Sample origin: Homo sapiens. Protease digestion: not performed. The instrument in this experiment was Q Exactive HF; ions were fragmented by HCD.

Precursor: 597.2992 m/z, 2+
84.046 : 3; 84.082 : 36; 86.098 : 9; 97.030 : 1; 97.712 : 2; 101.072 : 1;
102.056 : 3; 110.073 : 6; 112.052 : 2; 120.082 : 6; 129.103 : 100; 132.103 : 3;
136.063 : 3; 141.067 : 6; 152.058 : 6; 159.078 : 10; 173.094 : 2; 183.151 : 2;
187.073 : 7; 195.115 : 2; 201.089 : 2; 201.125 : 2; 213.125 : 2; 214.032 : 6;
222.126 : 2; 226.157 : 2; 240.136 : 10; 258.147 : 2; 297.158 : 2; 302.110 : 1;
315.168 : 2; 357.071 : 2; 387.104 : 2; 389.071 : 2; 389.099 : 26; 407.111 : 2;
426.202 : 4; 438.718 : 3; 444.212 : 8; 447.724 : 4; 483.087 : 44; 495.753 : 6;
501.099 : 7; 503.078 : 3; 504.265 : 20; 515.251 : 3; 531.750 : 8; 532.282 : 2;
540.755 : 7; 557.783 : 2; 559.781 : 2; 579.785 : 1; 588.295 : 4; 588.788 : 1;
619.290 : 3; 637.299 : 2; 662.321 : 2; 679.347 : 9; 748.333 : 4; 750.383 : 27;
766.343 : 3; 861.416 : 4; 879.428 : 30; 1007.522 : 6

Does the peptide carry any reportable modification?
None to report.

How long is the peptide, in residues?
The peptide is 10 residues long.

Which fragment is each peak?
84.046,E-H2O immonium
84.082,K-NH3 immonium
86.098,L/I immonium
102.056,E immonium
120.082,F immonium
132.103,y1+
159.078,a2+
187.073,b2+
297.158,b3-H2O+
315.168,b3+
426.202,b4-H2O+
444.212,b4+
495.753,y8-NH3++
504.265,y8++
515.251,b5+
531.750,b9++
532.282,y4+
559.781,y9-H2O++
588.295,precursor-H2O++
588.788,precursor-NH3++
662.321,b6+
679.347,y5+
750.383,y6+
861.416,y7-H2O+
879.428,y7+
1007.522,y8+

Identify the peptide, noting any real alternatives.
GEKEAFREDL
Estimated confidence: confident